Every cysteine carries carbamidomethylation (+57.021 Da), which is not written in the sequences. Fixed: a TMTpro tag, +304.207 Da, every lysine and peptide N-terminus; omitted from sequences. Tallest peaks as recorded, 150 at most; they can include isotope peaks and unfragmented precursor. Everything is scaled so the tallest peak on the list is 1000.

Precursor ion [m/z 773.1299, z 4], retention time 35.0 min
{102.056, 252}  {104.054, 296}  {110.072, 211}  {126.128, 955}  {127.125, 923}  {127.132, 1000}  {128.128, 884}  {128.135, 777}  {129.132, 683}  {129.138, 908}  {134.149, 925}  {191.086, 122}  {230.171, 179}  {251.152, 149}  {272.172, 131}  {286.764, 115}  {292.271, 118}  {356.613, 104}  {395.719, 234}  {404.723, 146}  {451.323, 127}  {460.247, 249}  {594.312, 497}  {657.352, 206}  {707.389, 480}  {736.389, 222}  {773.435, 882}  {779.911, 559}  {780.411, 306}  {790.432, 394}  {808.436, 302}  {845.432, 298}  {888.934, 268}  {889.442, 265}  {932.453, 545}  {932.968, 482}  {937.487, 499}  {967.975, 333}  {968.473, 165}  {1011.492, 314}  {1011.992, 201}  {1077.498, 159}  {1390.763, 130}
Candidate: DSSLTEMSASSMSSAGSTVASAGPSARPR
Confidence: 90%
PTMs: only the fixed ones | Monoisotopic mass: 3088.4726 Da | Precursor error: +5.8 ppm | Intensity explained: 80% | Backbone bonds with an ion: 13 of 28 | Measured neutral mass: 3088.490 Da | Order not fixed by the main ion series: D1-S3, S14-A15, G16-R27, P28-R29
Fragment assignments:
- 272.172: y2
- 657.352: y14++
- 736.389: y16++
- 779.911: y17++
- 845.432: y18++
- 888.934: y19++
- 932.453: y20++
- 967.975: y21++
- 1011.492: y22++
- 594.312: b3
- 707.389: b4
- 808.436: b5
- 937.487: b6
- 790.432: b5-H2O
- 102.056: Imm-E
- 104.054: Imm-M
- 126.128: reporter
- 127.125: reporter
- 127.132: reporter
- 128.128: reporter
- 128.135: reporter
- 129.132: reporter
- 129.138: reporter
- 134.149: reporter
- 780.411: y17++ M+1
- 889.442: y19++ M+1
- 968.473: y21++ M+1
- 1011.992: y22++ M+1

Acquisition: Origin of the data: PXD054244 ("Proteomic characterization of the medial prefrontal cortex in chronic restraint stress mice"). The sample originates from Mus musculus. Experimental condition: material: medial prefrontal cortex. Proteins were proteolysed with trypsin. What were the spectra measured on? Orbitrap Fusion Lumos.